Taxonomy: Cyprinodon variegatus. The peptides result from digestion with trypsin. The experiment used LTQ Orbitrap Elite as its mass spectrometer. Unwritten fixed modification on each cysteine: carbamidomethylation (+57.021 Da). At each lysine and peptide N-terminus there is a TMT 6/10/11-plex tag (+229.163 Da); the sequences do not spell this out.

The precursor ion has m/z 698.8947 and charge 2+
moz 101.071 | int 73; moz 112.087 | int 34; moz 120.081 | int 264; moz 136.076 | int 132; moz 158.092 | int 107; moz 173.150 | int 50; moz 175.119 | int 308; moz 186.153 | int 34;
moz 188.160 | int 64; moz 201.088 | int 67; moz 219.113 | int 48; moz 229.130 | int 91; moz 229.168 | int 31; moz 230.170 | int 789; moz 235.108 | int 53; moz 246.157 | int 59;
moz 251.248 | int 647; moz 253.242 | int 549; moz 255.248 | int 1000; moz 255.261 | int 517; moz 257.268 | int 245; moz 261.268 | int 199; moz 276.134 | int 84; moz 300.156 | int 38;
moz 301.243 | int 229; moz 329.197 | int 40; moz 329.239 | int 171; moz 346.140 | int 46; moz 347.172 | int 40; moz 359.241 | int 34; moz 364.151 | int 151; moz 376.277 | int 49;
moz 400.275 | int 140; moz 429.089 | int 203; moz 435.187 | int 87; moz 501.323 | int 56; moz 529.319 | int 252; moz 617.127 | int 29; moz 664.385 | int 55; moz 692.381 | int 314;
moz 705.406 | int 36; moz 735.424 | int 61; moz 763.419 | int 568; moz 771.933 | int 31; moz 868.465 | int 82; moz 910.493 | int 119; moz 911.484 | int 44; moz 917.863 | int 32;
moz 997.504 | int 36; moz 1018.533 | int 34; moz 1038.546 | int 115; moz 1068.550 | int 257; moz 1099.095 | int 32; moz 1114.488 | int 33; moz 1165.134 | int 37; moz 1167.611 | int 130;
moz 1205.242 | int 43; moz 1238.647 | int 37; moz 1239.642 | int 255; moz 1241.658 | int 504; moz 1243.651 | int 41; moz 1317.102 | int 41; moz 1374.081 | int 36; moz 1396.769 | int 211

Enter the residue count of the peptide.
Number of residues: 10.

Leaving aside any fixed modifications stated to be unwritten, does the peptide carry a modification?
None to report.

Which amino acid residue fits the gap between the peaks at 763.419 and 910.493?
The match is phenylalanine (F): gap 147.074, residue mass 147.068.

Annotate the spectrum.
101.071: imm. Q; 112.087: imm. R-NH3; 120.081: imm. F; 136.076: imm. Y; 158.092: y1-NH3; 175.119: y1; 229.130: y2-NH3; 230.170: cleaved tag; 246.157: y2; 301.243: a1; 329.239: b1; 346.140: internal-AEY-H2O; 347.172: internal-AFQ; 359.241: y3; 364.151: internal-AEY; 400.275: b2; 435.187: internal-AEYA; 501.323: a3; 529.319: b3; 664.385: a4; 692.381: b4; 705.406: y6; 735.424: a5; 763.419: b5; 868.465: y7; 910.493: b6; 997.504: y8; 1038.546: b7; 1068.550: y9

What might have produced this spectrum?
VAEYAFQLAR (high)

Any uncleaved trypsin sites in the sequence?
No, none.

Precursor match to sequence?
Theoretical m/z 698.8929; mass error +2.5 ppm.

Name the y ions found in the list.
y1, y2, y3, y6, y7, y8 and y9.

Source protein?
Isocitrate dehydrogenase [NAD] subunit, mitochondrial (A0A3Q2DIU5), residues 168 to 177.